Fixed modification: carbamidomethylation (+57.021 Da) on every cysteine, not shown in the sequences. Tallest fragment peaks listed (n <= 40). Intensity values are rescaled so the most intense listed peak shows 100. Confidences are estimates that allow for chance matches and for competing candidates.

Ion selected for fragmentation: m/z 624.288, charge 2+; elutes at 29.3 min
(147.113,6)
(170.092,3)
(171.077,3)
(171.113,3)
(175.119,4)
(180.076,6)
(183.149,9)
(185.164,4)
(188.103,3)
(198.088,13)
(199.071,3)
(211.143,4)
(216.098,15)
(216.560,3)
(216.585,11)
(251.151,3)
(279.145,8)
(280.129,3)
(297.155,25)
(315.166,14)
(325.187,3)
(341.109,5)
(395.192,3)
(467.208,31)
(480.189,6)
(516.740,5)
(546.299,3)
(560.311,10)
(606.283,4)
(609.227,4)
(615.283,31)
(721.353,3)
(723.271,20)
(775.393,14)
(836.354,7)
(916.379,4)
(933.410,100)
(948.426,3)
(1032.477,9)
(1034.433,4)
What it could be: not identified
Neutral mass: 1246.561 Da

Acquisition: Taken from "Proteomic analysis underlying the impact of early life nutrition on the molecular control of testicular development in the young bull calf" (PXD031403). The sample analysed here came from Bos taurus. Proteins were subjected to digestion with trypsin. Peptides were fragmented with HCD and the spectra were recorded on Q Exactive.